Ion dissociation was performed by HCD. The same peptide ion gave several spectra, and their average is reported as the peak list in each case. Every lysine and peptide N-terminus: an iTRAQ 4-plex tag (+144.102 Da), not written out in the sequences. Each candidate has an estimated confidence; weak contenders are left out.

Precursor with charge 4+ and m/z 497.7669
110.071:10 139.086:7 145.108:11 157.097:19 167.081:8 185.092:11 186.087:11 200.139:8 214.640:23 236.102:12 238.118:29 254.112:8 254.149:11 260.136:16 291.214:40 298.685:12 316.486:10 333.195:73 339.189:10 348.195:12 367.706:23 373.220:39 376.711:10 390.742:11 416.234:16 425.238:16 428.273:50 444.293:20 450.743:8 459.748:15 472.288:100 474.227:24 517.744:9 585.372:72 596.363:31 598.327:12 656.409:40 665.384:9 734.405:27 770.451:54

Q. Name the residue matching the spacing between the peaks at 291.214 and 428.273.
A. The spacing comes out at 137.059. That corresponds to histidine (H), residue mass 137.059.

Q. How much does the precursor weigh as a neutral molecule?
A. Subtract 1.00728 from the m/z and multiply the result by 4: 1987.038 Da.

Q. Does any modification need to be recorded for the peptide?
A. Yes, the peptide has phosphorylation on S12.

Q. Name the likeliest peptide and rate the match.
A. DLVLANLASPSS(ph)PAHK
P(correct): 95%

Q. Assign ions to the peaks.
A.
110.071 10 Imm-H
139.086 7 ?
145.108 11 cleaved tag
157.097 19 internal SP-CO
167.081 8 internal SP-H2O
185.092 11 internal SP
186.087 11 internal AN
200.139 8 ?
214.640 23 y2++
236.102 12 ?
238.118 29 ?
254.112 8 ?
254.149 11 ?
260.136 16 b1+
291.214 40 y1+
298.685 12 y4++
316.486 10 y7+++
333.195 73 y5-H3PO4++
339.189 10 ?
348.195 12 ?
367.706 23 ?
373.220 39 b2+
376.711 10 y6-H3PO4++
390.742 11 ?
416.234 16 ?
425.238 16 y7-H3PO4++
428.273 50 y2+
444.293 20 a3+
450.743 8 ?
459.748 15 ?
472.288 100 b3+
474.227 24 y7++
517.744 9 y8++
585.372 72 b4+
596.363 31 y4+
598.327 12 ?
656.409 40 b5+
665.384 9 y5-H3PO4+
734.405 27 ?
770.451 54 b6+